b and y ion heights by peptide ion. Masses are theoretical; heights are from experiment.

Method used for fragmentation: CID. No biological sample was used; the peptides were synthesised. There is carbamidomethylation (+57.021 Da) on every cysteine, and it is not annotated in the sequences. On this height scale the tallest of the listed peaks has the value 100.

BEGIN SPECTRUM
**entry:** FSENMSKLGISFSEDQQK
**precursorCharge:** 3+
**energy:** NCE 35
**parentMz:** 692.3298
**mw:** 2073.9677
| m/z | Abundance (%) | Ion |
| --- | --- | --- |
| 235.108 | 3 | b_2 |
| 275.171 | 2 | y_2 |
| 364.150 | 1 | b_3 |
| 367.669 | 4 | y_6(2+) |
| 403.230 | 5 | y_3 |
| 441.204 | 8 | y_7(2+) |
| 469.226 | 2 | b_8(2+) |
| 478.193 | 2 | b_4 |
| 484.720 | 14 | y_8(2+) |
| 497.737 | 3 | b_9(2+) |
| 518.257 | 16 | y_4 |
| 541.262 | 8 | y_9(2+) |
| 554.279 | 11 | b_10(2+) |
| 569.772 | 7 | y_10(2+) |
| 597.795 | 9 | b_11(2+) |
| 609.234 | 9 | b_5 |
| 626.314 | 23 | y_11(2+) |
| 647.299 | 29 | y_5 |
| 671.329 | 11 | b_12(2+) |
| 696.266 | 1 | b_6 |
| 733.878 | 12 | y_13(2+) |
| 734.332 | 68 | y_6 |
| 779.366 | 13 | b_14(2+) |
| 799.398 | 8 | y_14(2+) |
| 824.361 | 51 | b_7 |
| 856.420 | 19 | y_15(2+) |
| 881.400 | 100 | y_7 |
| 900.909 | 5 | b_16(2+) |
| 920.941 | 26 | y_16(2+) |
| 937.445 | 4 | b_8 |
| 964.457 | 13 | y_17(2+) |
| 964.938 | 13 | b_17(2+) |
| 968.432 | 26 | y_8 |
| 994.466 | 9 | b_9 |
| 1081.516 | 4 | y_9 |
| 1107.550 | 16 | b_10 |
| 1138.537 | 1 | y_10 |
| 1194.582 | 4 | b_11 |
| 1251.622 | 1 | y_11 |
| 1341.651 | 1 | b_12 |
| 1597.789 | 1 | y_14 |
END SPECTRUM

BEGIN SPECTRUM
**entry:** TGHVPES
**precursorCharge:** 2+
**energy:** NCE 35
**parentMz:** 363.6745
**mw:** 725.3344
| m/z | Abundance (%) | Ion |
| --- | --- | --- |
| 106.050 | 11 | y_1 |
| 159.076 | 1 | b_2 |
| 198.106 | 1 | b_4(2+) |
| 235.092 | 4 | y_2 |
| 246.632 | 3 | b_5(2+) |
| 296.135 | 12 | b_3 |
| 311.153 | 87 | b_6(2+) |
| 313.151 | 1 | y_6(2+) |
| 332.145 | 41 | y_3 |
| 395.204 | 52 | b_4 |
| 431.214 | 4 | y_4 |
| 492.257 | 9 | b_5 |
| 568.273 | 1 | y_5 |
| 621.299 | 100 | b_6 |
| 625.294 | 1 | y_6 |
END SPECTRUM

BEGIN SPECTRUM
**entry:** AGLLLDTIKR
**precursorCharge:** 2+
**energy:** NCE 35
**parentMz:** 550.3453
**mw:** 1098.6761
| m/z | Abundance (%) | Ion |
| --- | --- | --- |
| 175.119 | 8 | y_1 |
| 242.150 | 32 | b_3 |
| 303.214 | 7 | y_2 |
| 316.690 | 1 | y_5(2+) |
| 355.234 | 22 | b_4 |
| 373.232 | 6 | y_6(2+) |
| 416.298 | 7 | y_3 |
| 429.774 | 47 | y_7(2+) |
| 463.289 | 1 | b_9(2+) |
| 468.318 | 11 | b_5 |
| 486.316 | 27 | y_8(2+) |
| 514.827 | 16 | y_9(2+) |
| 517.346 | 36 | y_4 |
| 583.345 | 8 | b_6 |
| 632.373 | 85 | y_5 |
| 684.393 | 3 | b_7 |
| 745.457 | 100 | y_6 |
| 797.477 | 4 | b_8 |
| 858.541 | 25 | y_7 |
| 925.572 | 2 | b_9 |
| 971.625 | 2 | y_8 |
| 1028.646 | 1 | y_9 |
END SPECTRUM

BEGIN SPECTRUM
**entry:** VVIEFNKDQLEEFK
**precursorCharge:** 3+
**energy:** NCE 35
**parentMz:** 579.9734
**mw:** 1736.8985
| m/z | Abundance (%) | Ion |
| --- | --- | --- |
| 199.144 | 48 | b_2 |
| 212.116 | 1 | y_3(2+) |
| 294.181 | 10 | y_2 |
| 312.228 | 12 | b_3 |
| 333.179 | 2 | y_5(2+) |
| 397.208 | 2 | y_6(2+) |
| 423.224 | 4 | y_3 |
| 441.271 | 12 | b_4 |
| 454.722 | 1 | y_7(2+) |
| 473.256 | 5 | b_8(2+) |
| 518.769 | 4 | y_8(2+) |
| 537.285 | 18 | b_9(2+) |
| 552.266 | 20 | y_4 |
| 588.339 | 3 | b_5 |
| 649.325 | 62 | y_10(2+) |
| 658.348 | 3 | b_11(2+) |
| 665.350 | 16 | y_5 |
| 702.382 | 2 | b_6 |
| 713.846 | 100 | y_11(2+) |
| 722.870 | 7 | b_12(2+) |
| 793.409 | 5 | y_6 |
| 796.404 | 3 | b_13(2+) |
| 819.922 | 24 | y_13(2+) |
| 830.477 | 1 | b_7 |
| 908.436 | 6 | y_7 |
| 945.504 | 2 | b_8 |
| 1036.531 | 1 | y_8 |
| 1073.563 | 3 | b_9 |
| 1150.574 | 1 | y_9 |
| 1186.647 | 1 | b_10 |
| 1297.642 | 1 | y_10 |
| 1315.689 | 1 | b_11 |
| 1444.732 | 1 | b_12 |
END SPECTRUM

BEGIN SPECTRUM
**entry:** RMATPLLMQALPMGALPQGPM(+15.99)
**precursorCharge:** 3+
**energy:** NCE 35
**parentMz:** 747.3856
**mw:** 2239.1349
| m/z | Abundance (%) | Ion |
| --- | --- | --- |
| 263.106 | 24 | y_2 |
| 279.147 | 1 | b_5(2+) |
| 288.149 | 1 | b_2 |
| 320.127 | 11 | y_3 |
| 359.186 | 1 | b_3 |
| 392.231 | 2 | b_7(2+) |
| 448.186 | 2 | y_4 |
| 457.751 | 8 | b_8(2+) |
| 460.234 | 5 | b_4 |
| 521.780 | 10 | b_9(2+) |
| 545.239 | 47 | y_5 |
| 557.286 | 73 | b_5 |
| 557.299 | 73 | b_10(2+) |
| 613.841 | 95 | b_11(2+) |
| 658.323 | 28 | y_6 |
| 662.367 | 18 | b_12(2+) |
| 670.370 | 26 | b_6 |
| 727.888 | 20 | b_13(2+) |
| 729.360 | 83 | y_7 |
| 756.398 | 1 | b_14(2+) |
| 783.455 | 19 | b_7 |
| 786.381 | 8 | y_8 |
| 791.917 | 14 | b_15(2+) |
| 848.459 | 64 | b_16(2+) |
| 914.495 | 14 | b_8 |
| 917.422 | 6 | y_9 |
| 961.015 | 23 | b_18(2+) |
| 989.525 | 38 | b_19(2+) |
| 1014.475 | 100 | y_10 |
| 1113.591 | 8 | b_10 |
| 1127.559 | 7 | y_11 |
| 1198.596 | 4 | y_12 |
| 1226.675 | 11 | b_11 |
| 1326.654 | 9 | y_13 |
| 1457.695 | 1 | y_14 |
END SPECTRUM

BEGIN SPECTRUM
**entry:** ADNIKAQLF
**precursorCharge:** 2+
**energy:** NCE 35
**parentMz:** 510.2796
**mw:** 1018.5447
| m/z | Abundance (%) | Ion |
| --- | --- | --- |
| 166.086 | 39 | y_1 |
| 187.071 | 6 | b_2 |
| 279.170 | 34 | y_2 |
| 301.114 | 13 | b_3 |
| 307.169 | 1 | b_6(2+) |
| 360.226 | 1 | y_6(2+) |
| 371.198 | 3 | b_7(2+) |
| 407.229 | 4 | y_3 |
| 414.198 | 59 | b_4 |
| 417.248 | 15 | y_7(2+) |
| 427.740 | 46 | b_8(2+) |
| 474.761 | 2 | y_8(2+) |
| 478.266 | 16 | y_4 |
| 542.293 | 6 | b_5 |
| 606.361 | 69 | y_5 |
| 613.330 | 6 | b_6 |
| 719.445 | 12 | y_6 |
| 741.389 | 49 | b_7 |
| 833.488 | 18 | y_7 |
| 854.473 | 100 | b_8 |
| 948.515 | 1 | y_8 |
END SPECTRUM

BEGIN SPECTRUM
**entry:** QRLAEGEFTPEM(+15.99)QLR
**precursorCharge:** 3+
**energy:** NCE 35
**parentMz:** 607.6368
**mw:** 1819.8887
| m/z | Abundance (%) | Ion |
| --- | --- | --- |
| 175.119 | 1 | y_1 |
| 199.629 | 1 | b_3(2+) |
| 235.148 | 1 | b_4(2+) |
| 282.152 | 1 | y_4(2+) |
| 285.167 | 1 | b_2 |
| 288.203 | 2 | y_2 |
| 299.669 | 1 | b_5(2+) |
| 328.180 | 1 | b_6(2+) |
| 346.673 | 1 | y_5(2+) |
| 392.701 | 3 | b_7(2+) |
| 395.200 | 61 | y_6(2+) |
| 398.251 | 1 | b_3 |
| 416.262 | 4 | y_3 |
| 466.235 | 18 | b_8(2+) |
| 469.288 | 2 | b_4 |
| 516.759 | 100 | b_9(2+) |
| 519.258 | 12 | y_8(2+) |
| 563.297 | 6 | y_4 |
| 565.285 | 2 | b_10(2+) |
| 583.779 | 1 | y_9(2+) |
| 598.331 | 13 | b_5 |
| 612.290 | 1 | y_10(2+) |
| 629.807 | 1 | b_11(2+) |
| 655.352 | 2 | b_6 |
| 676.811 | 1 | y_11(2+) |
| 692.340 | 7 | y_5 |
| 703.324 | 2 | b_12(2+) |
| 767.354 | 5 | b_13(2+) |
| 768.872 | 2 | y_13(2+) |
| 784.395 | 17 | b_7 |
| 789.392 | 97 | y_6 |
| 823.896 | 10 | b_14(2+) |
| 846.922 | 1 | y_14(2+) |
| 890.440 | 13 | y_7 |
| 931.463 | 13 | b_8 |
| 1032.511 | 24 | b_9 |
| 1037.508 | 2 | y_8 |
| 1129.564 | 1 | b_10 |
| 1223.573 | 1 | y_10 |
| 1258.606 | 1 | b_11 |
END SPECTRUM

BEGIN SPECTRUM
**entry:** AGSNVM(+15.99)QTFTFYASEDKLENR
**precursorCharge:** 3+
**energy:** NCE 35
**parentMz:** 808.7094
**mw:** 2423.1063
| m/z | Abundance (%) | Ion |
| --- | --- | --- |
| 266.148 | 1 | y_4(2+) |
| 289.162 | 3 | y_2 |
| 330.141 | 2 | b_4 |
| 330.195 | 2 | y_5(2+) |
| 387.709 | 1 | y_6(2+) |
| 418.204 | 1 | y_3 |
| 429.209 | 4 | b_5 |
| 452.230 | 1 | y_7(2+) |
| 531.265 | 4 | y_9(2+) |
| 531.289 | 4 | y_4 |
| 576.245 | 2 | b_6 |
| 612.796 | 2 | y_10(2+) |
| 659.383 | 3 | y_5 |
| 686.331 | 4 | y_11(2+) |
| 704.303 | 2 | b_7 |
| 774.410 | 2 | y_6 |
| 860.912 | 21 | y_14(2+) |
| 903.453 | 1 | y_7 |
| 924.942 | 29 | y_15(2+) |
| 947.420 | 1 | b_17(2+) |
| 952.419 | 1 | b_9 |
| 990.485 | 3 | y_8 |
| 998.459 | 100 | y_16(2+) |
| 1047.994 | 25 | y_17(2+) |
| 1053.467 | 2 | b_10 |
| 1061.522 | 2 | y_9 |
| 1068.483 | 3 | b_19(2+) |
| 1105.015 | 9 | y_18(2+) |
| 1125.505 | 1 | b_20(2+) |
| 1148.531 | 2 | y_19(2+) |
| 1177.042 | 1 | y_20(2+) |
| 1200.535 | 1 | b_11 |
| 1224.585 | 1 | y_10 |
| 1363.599 | 1 | b_12 |
| 1371.654 | 1 | y_11 |
| 1434.636 | 1 | b_13 |
| 1472.702 | 1 | y_12 |
| 1619.770 | 1 | y_13 |
| 1650.710 | 1 | b_15 |
| 1765.737 | 1 | b_16 |
END SPECTRUM

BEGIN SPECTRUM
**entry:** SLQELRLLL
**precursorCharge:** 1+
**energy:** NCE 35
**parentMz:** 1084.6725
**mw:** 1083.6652
| m/z | Abundance (%) | Ion |
| --- | --- | --- |
| 329.182 | 1 | b_3 |
| 458.225 | 17 | b_4 |
| 514.371 | 11 | y_4 |
| 571.309 | 17 | b_5 |
| 627.455 | 100 | y_5 |
| 727.410 | 79 | b_6 |
| 756.498 | 6 | y_6 |
| 840.494 | 35 | b_7 |
| 884.556 | 2 | y_7 |
| 953.578 | 73 | b_8 |
| 997.640 | 1 | y_8 |
END SPECTRUM

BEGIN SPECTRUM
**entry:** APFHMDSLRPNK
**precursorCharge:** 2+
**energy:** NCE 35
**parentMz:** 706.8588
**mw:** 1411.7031
| m/z | Abundance (%) | Ion |
| --- | --- | --- |
| 261.156 | 2 | y_2 |
| 316.166 | 5 | b_3 |
| 350.150 | 3 | b_6(2+) |
| 358.208 | 23 | y_3 |
| 415.230 | 1 | y_7(2+) |
| 450.208 | 3 | b_8(2+) |
| 453.224 | 16 | b_4 |
| 480.750 | 6 | y_8(2+) |
| 514.310 | 21 | y_4 |
| 528.258 | 8 | b_9(2+) |
| 549.280 | 100 | y_9(2+) |
| 576.785 | 15 | b_10(2+) |
| 584.265 | 32 | b_5 |
| 622.814 | 75 | y_10(2+) |
| 627.394 | 28 | y_5 |
| 633.806 | 37 | b_11(2+) |
| 671.340 | 69 | y_11(2+) |
| 699.292 | 47 | b_6 |
| 714.426 | 35 | y_6 |
| 786.324 | 11 | b_7 |
| 829.453 | 54 | y_7 |
| 899.408 | 13 | b_8 |
| 960.493 | 96 | y_8 |
| 1055.509 | 40 | b_9 |
| 1097.552 | 31 | y_9 |
| 1152.562 | 3 | b_10 |
| 1244.620 | 19 | y_10 |
| 1266.605 | 13 | b_11 |
END SPECTRUM

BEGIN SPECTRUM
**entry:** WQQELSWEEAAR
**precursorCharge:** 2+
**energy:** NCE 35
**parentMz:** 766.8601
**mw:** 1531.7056
| m/z | Abundance (%) | Ion |
| --- | --- | --- |
| 246.156 | 5 | y_2 |
| 315.145 | 24 | b_2 |
| 317.193 | 11 | y_3 |
| 381.182 | 2 | y_6(2+) |
| 424.698 | 1 | y_7(2+) |
| 443.204 | 11 | b_3 |
| 446.236 | 28 | y_4 |
| 481.241 | 6 | y_8(2+) |
| 572.246 | 15 | b_4 |
| 575.278 | 38 | y_5 |
| 609.791 | 7 | y_10(2+) |
| 673.820 | 54 | y_11(2+) |
| 685.330 | 31 | b_5 |
| 761.358 | 23 | y_6 |
| 772.362 | 1 | b_6 |
| 848.390 | 92 | y_7 |
| 958.442 | 11 | b_7 |
| 961.474 | 39 | y_8 |
| 1087.484 | 8 | b_8 |
| 1090.516 | 45 | y_9 |
| 1216.527 | 6 | b_9 |
| 1218.575 | 100 | y_10 |
| 1287.564 | 4 | b_10 |
| 1346.634 | 1 | y_11 |
| 1358.601 | 8 | b_11 |
END SPECTRUM

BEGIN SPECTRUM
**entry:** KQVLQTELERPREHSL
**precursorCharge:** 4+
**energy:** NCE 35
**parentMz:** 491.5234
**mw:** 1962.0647
| m/z | Abundance (%) | Ion |
| --- | --- | --- |
| 214.450 | 1 | y_5(3+) |
| 219.134 | 8 | y_2 |
| 235.160 | 1 | b_4(2+) |
| 243.121 | 1 | y_4(2+) |
| 257.161 | 2 | b_2 |
| 298.835 | 12 | y_7(3+) |
| 299.190 | 12 | b_5(2+) |
| 321.172 | 1 | y_5(2+) |
| 349.713 | 2 | b_6(2+) |
| 356.193 | 10 | y_3 |
| 356.229 | 10 | b_3 |
| 369.698 | 1 | y_6(2+) |
| 379.544 | 6 | y_9(3+) |
| 409.235 | 2 | b_10(3+) |
| 414.235 | 3 | b_7(2+) |
| 422.558 | 5 | y_10(3+) |
| 441.586 | 2 | b_11(3+) |
| 447.749 | 6 | y_7(2+) |
| 456.241 | 20 | y_11(3+) |
| 469.313 | 20 | b_4 |
| 498.927 | 1 | y_12(3+) |
| 512.270 | 13 | y_8(2+) |
| 535.298 | 1 | b_9(2+) |
| 536.622 | 10 | y_13(3+) |
| 536.634 | 10 | b_13(3+) |
| 568.812 | 56 | y_9(2+) |
| 582.320 | 21 | b_14(3+) |
| 597.372 | 8 | b_5 |
| 611.331 | 74 | b_15(3+) |
| 612.331 | 55 | y_15(3+) |
| 633.333 | 35 | y_10(2+) |
| 661.875 | 1 | b_11(2+) |
| 683.857 | 100 | y_11(2+) |
| 698.420 | 3 | b_6 |
| 738.389 | 6 | y_6 |
| 747.887 | 15 | y_12(2+) |
| 804.429 | 12 | y_13(2+) |
| 804.447 | 12 | b_13(2+) |
| 827.462 | 2 | b_7 |
| 894.490 | 1 | y_7 |
| 916.492 | 1 | b_15(2+) |
| 940.546 | 1 | b_8 |
| 1069.589 | 2 | b_9 |
END SPECTRUM

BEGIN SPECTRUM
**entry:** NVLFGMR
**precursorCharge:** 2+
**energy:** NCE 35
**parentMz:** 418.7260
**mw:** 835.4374
| m/z | Abundance (%) | Ion |
| --- | --- | --- |
| 175.119 | 8 | y_1 |
| 214.119 | 34 | b_2 |
| 306.159 | 3 | y_2 |
| 312.170 | 2 | y_5(2+) |
| 327.203 | 26 | b_3 |
| 361.705 | 41 | y_6(2+) |
| 363.181 | 31 | y_3 |
| 474.271 | 9 | b_4 |
| 510.249 | 39 | y_4 |
| 531.293 | 1 | b_5 |
| 623.333 | 100 | y_5 |
| 662.333 | 3 | b_6 |
| 722.402 | 13 | y_6 |
END SPECTRUM